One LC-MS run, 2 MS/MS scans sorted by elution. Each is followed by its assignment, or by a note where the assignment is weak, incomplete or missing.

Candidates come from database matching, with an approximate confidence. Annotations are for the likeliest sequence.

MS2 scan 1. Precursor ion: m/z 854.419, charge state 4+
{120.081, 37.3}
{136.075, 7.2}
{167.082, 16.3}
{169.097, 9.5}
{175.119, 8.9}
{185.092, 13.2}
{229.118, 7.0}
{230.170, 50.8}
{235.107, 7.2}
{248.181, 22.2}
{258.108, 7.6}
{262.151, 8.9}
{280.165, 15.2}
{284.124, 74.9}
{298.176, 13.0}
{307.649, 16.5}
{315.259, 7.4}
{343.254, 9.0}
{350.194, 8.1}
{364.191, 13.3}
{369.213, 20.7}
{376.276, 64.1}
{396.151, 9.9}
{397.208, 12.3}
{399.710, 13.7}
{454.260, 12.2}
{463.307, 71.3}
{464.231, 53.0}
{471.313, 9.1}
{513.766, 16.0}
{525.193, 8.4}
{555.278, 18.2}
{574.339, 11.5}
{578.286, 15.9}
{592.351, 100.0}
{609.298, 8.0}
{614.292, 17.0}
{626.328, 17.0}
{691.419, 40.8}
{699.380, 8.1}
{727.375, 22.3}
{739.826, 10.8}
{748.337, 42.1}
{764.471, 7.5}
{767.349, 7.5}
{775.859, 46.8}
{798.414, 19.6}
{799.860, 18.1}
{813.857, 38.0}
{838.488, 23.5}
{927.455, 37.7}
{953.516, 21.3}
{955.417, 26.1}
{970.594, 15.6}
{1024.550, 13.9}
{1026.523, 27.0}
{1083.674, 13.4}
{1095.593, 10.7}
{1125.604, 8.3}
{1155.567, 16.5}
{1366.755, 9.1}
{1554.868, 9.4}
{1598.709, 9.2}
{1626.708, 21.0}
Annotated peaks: F immonium 120.081 | internal PS-H2O 167.082 | internal PA 169.097 | internal PS 185.092 | internal EV 229.118 | intact tag 230.170 | internal AAD 258.108 | internal LPS-H2O 280.165 | internal PAD 284.124 | internal LPS 298.176 | b3^2 307.649 | b4^2 364.191 | internal PSLA 369.213 | y1 376.276 | internal PADL 397.208 | b5^2 399.710 | b2 454.260 | y2 463.307 | b6^2 464.231 | b7^2 513.766 | internal PSLAAD 555.278 | y3-H2O 574.339 | b8^2 578.286 | y3 592.351 | b3 614.292 | y4 691.419 | a4 699.380 | b4 727.375 | b11-NH3^2 739.826 | b11^2 748.337 | b5 798.414 | b12^2 813.857 | y5 838.488 | b6 927.455 | y6 953.516 | b15^2 955.417 | y7 1024.550 | b7 1026.523 | y8 1095.593 | b8 1155.567 | a12 1598.709 | b12 1626.708
Putative IDs:
  (tmt)-SHC(cam)IAEVEND(-h2o)EMPADLPSLAADFVESK(tmt) [tentative, 50%]
  (tmt)-SHC(cam)IAEVENDE(-h2o)MPADLPSLAADFVESK(tmt) [tentative, 40%]
Protein match: Albumin (ALB, P02768) | Position in protein: 311-337 | Measured neutral mass: 3413.647 Da

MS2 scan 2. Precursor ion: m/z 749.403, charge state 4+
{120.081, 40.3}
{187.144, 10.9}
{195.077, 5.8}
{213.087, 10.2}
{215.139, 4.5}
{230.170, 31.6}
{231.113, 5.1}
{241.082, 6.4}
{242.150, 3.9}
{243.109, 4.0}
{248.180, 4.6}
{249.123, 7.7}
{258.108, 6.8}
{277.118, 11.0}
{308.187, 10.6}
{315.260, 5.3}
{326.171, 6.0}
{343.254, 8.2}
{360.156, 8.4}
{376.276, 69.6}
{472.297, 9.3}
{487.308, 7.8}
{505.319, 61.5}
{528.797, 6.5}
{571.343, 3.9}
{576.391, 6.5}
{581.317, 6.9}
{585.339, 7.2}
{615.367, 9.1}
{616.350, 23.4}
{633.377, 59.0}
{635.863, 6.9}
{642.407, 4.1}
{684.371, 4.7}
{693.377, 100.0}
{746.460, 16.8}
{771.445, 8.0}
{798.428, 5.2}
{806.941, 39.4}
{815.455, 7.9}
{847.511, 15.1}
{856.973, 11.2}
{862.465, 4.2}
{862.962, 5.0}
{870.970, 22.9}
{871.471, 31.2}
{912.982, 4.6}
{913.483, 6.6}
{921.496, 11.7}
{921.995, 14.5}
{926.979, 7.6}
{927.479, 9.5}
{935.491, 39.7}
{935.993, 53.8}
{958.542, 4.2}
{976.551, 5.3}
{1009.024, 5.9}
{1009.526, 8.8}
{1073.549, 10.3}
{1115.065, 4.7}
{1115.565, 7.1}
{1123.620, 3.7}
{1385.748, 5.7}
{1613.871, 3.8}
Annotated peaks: F immonium 120.081 | internal LT-CO 187.144 | internal LT 215.139 | intact tag 230.170 | internal LQ 242.150 | internal NQ 243.109 | internal EF-CO 249.123 | internal QE 258.108 | internal EF 277.118 | y3-H2O^2 308.187 | a1 315.260 | b1 343.254 | y1 376.276 | b2 472.297 | y2-H2O 487.308 | y2 505.319 | b7^2 528.797 | b8^2 585.339 | y3-H2O 615.367 | y3-NH3 616.350 | y3 633.377 | b9^2 635.863 | b4 642.407 | b10-H2O^2 684.371 | b10^2 693.377 | y4 746.460 | b5 771.445 | b12-NH3^2 798.428 | b12^2 806.941 | y5 847.511 | b13-NH3^2 862.465 | b13-NH3^2 M+1 862.962 | b13^2 870.970 | b13^2 M+1 871.471 | b14-NH3^2 926.979 | b14-NH3^2 M+1 927.479 | b14^2 935.491 | b14^2 M+1 935.993 | y6-H2O 958.542 | y6 976.551 | b15^2 1009.024 | b15^2 M+1 1009.526 | b16^2 1073.549 | b17-H2O^2 1115.065 | b17-NH3^2 1115.565 | y7 1123.620 | b10 1385.748
Putative IDs:
  (tmt)-IEGLERELTDLNQEFETLQEK(tmt) isolated at M+2 [firm, 99%]
Protein match: Laminin subunit alpha-3 (LAMA3, Q16787) | Position in protein: 1888-1908 | Measured neutral mass: 2993.583 Da (M+2 peak) | Stretches of unproven order: G3-L4, R6-E7, L11-N12

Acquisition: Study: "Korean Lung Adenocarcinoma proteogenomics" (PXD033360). Taxon: Homo sapiens. Recorded for this sample: material: lung tissue; clinical group: never-smoker lung adenocarcinoma without EGFR or ALK alteration; extract: tryptic peptides, high-pH reversed-phase fraction, global proteome; fraction: 3. The proteins had been digested by trypsin. How were the spectra acquired? On Q Exactive, using HCD.